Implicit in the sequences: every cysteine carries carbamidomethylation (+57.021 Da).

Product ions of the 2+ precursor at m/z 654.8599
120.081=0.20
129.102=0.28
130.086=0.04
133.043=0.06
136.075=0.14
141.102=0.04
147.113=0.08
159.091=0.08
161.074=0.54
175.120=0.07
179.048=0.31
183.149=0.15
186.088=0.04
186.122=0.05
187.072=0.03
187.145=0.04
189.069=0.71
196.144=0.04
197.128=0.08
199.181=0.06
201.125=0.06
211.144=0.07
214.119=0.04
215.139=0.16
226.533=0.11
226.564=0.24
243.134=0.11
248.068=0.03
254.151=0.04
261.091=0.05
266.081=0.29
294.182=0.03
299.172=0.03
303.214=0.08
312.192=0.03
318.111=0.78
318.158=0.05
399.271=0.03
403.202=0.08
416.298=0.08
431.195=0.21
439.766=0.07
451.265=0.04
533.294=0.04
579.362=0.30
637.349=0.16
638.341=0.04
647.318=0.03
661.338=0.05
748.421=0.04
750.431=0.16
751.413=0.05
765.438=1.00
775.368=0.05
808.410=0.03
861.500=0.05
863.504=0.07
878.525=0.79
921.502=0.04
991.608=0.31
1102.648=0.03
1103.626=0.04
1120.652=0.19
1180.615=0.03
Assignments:
ion	m/z
y1 +K	147.11
y2 +R	303.21
y3 +L	416.30
y4 +Y	579.36
y5 +W	765.44
y6 +I	878.53
y6 2+	439.77
y7 +I	991.61
y8 +E	1120.65
b2 +GM	189.07
b3 +E	318.11
b4 +I	431.20
y1-H2O	129.10
y1-NH3	130.09
y3-NH3	399.27
y5-NH3	748.42
y6-NH3	861.50
y8-H2O	1102.65
y8-NH3	1103.63
a2	161.07
a4	403.20
internal EI-CO	215.14
internal EI	243.13
internal ME	261.09
Y immonium	136.08
W immonium	159.09
Proposed peptide: GMEIIWYLRK [0.99]
Mods: none | Molecular formula: C62H97N15O14S | Monoisotopic mass: 1307.7060 Da | Precursor error: -0.6 ppm | Matched intensity: 67% | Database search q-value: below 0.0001 | From protein: ABC-type dipeptide transport system, periplasmic component (Ferpe_1837, H9UEE5) | Termini: one end was not made by the enzyme | Order not shown by the fragments: G1-M2

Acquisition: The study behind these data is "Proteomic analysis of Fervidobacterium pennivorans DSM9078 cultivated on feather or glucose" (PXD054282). The sample is from Fervidobacterium pennivorans DSM 9078. The sample: strain: DSM 9078; genome: CP003260. Proteins were digested with trypsin. Acquired on Orbitrap Exploris 480.